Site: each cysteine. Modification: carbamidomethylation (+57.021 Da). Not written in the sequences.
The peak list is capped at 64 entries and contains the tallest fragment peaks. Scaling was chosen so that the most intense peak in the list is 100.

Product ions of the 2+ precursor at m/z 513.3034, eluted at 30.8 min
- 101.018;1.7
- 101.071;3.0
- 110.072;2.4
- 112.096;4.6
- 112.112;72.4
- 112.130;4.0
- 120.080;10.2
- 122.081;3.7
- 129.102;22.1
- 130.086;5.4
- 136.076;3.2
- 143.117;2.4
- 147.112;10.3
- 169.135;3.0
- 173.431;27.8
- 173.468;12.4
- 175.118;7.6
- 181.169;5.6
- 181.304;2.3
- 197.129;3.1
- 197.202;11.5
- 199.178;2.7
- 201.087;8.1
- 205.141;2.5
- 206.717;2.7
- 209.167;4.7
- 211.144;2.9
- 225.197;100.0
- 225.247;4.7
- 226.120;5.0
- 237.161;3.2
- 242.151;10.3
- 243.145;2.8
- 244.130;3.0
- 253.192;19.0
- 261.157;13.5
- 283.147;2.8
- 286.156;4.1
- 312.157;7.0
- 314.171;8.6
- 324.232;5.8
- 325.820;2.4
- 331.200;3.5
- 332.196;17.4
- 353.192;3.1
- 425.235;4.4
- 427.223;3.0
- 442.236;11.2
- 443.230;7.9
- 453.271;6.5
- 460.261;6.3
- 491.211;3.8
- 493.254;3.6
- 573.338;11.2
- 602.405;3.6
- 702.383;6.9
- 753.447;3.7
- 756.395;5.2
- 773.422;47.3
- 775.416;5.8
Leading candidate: [Delta:H(2)C(2)]-IIAELQANK, probability 85%
Modified residues: an acetaldehyde adduct on the N-terminus; Monoisotopic mass: 1024.5917 Da; Error: +0.5 ppm; Intensity explained: 69%; Cleavages seen: 7 of 8; Protein's organism: Fusobacterium nucleatum; Neutral mass: 1024.592 Da; Order not shown by the fragments: I1-I2
Assigned peaks:
y1 147.112
y2 261.157
y3 332.196
y4 460.261
y5 573.338
y6 702.383
y7 773.422
b2 253.192
b3 324.232
b4 453.271
y1-H2O 129.102
y1-NH3 130.086
y2-H2O 243.145
y2-NH3 244.130
y4-NH3 443.230
y7-NH3 756.395
a1 112.112
a2 225.197
AE internal 201.087
LQ internal 242.151
IAE internal 314.171
AELQ internal 442.236
Imm-Q 101.071

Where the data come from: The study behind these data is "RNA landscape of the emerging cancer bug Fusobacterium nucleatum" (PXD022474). The sample originates from Fusobacterium nucleatum subsp. nucleatum ATCC 23726. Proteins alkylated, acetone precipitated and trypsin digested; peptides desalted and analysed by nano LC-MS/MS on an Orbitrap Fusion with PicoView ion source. Experimental condition: strain: ATCC 23726. The digest was prepared with trypsin. Mass spectrometer: Orbitrap Fusion. Fragmentation method: HCD.